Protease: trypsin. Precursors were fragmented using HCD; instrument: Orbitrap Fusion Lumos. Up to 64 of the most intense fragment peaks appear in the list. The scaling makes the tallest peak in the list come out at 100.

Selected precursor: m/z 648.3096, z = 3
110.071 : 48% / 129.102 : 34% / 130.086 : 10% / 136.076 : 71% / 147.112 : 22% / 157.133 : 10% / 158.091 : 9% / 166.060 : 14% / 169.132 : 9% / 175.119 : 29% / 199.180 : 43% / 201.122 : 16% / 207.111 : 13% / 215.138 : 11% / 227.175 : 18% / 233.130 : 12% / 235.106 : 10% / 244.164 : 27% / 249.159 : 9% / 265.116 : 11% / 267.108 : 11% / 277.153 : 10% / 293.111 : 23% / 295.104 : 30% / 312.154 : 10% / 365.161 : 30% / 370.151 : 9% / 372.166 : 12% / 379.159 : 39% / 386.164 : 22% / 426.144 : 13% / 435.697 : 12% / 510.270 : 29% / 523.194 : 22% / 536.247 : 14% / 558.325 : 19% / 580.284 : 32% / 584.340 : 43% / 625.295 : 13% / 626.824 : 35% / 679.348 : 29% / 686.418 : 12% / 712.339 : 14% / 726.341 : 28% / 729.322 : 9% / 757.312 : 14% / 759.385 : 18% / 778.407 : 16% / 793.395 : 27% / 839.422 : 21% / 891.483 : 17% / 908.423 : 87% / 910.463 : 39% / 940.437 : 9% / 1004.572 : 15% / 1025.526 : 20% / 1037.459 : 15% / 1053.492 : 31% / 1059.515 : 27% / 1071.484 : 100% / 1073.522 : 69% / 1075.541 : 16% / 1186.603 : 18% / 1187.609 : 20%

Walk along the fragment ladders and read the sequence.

Converting the precursor at m/z 648.3096 (3+) to neutral mass gives 1941.907 Da.

Starting from water plus a proton (19.018), the y series reads from the C-terminus:
y1 175.119: +156.101 = R
y? 510.270: +335.151 = a gap, left open
y? 625.295: +115.025 = D
y? 726.341: +101.046 = T
y? 839.422: +113.081 = L/I
y? 910.463: +71.041 = A
y? 1073.522: +163.059 = Y
y? 1186.603: +113.081 = L/I
What is left from the last y ion to MH+: 756.31 = a gap, left open

Series: b; read from: N-terminus; start: a proton (1.007):
b1 166.060: +165.053 = H with the terminal +27.99
b2 295.104: +129.044 = E
b3 426.144: +131.040 = M
b4 523.194: +97.050 = P
b6 757.312: +234.118 = a gap that could be A + Y, or F + S, or H + P

From these steps alone: [Formyl]-HEMP<234.118>LYALTD<335.151>R. L = Leu or Ile.

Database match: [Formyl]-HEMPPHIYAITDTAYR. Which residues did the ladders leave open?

234.118 Da is PH, whose residues add up to 234.112.
335.151 Da is TAY, whose residues add up to 335.148.
Peptide mass: 1941.904 Da (calculated).

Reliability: 0.85
What each peak is: [(175.119, "y1"), (510.270, "y4"), (625.295, "y5"), (726.341, "y6"), (839.422, "y7"), (910.463, "y8"), (1073.522, "y9"), (1186.603, "y10"), (759.385, "y13(2+)"), (166.060, "b1"), (295.104, "b2"), (426.144, "b3"), (523.194, "b4"), (757.312, "b6"), (379.159, "b6(2+)"), (435.697, "b7(2+)"), (158.091, "y1-17"), (370.151, "b6-18(2+)"), (267.108, "a2"), (110.071, "immonium H"), (136.076, "immonium Y"), (1187.609, "y10 isotope")]